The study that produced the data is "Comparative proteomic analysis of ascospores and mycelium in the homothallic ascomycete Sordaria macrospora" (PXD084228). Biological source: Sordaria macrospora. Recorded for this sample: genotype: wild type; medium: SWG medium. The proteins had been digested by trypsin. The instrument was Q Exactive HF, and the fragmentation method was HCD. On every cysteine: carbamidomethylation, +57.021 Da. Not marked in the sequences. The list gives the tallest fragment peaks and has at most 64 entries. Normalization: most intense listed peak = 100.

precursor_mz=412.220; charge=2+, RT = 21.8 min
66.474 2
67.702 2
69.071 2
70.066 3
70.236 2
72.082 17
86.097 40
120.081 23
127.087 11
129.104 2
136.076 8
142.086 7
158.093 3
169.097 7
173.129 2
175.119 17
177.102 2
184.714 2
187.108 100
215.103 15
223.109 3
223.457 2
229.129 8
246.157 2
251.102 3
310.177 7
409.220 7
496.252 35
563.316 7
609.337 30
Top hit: DVISYAR (99%)
Monoisotopic mass: 822.4236 Da; Bonds covered: 5 of 6; From protein: Proline--tRNA ligase (SMACR_01158, A0A8S8ZFQ8); Protein positions: 398-404; Measured neutral mass: 822.425 Da; Residues whose order the peaks leave open: D1-V2
Assignments: {"immonium V": 72.08, "immonium L/I": 86.10, "immonium Y": 136.08, "y1-NH3": 158.09, "y1": 175.12, "a2": 187.11, "b2": 215.10, "internal SY-CO": 223.11, "y2-NH3": 229.13, "y2": 246.16, "internal SY": 251.10, "b3-H2O": 310.18, "y3": 409.22, "y4": 496.25, "y5": 609.34}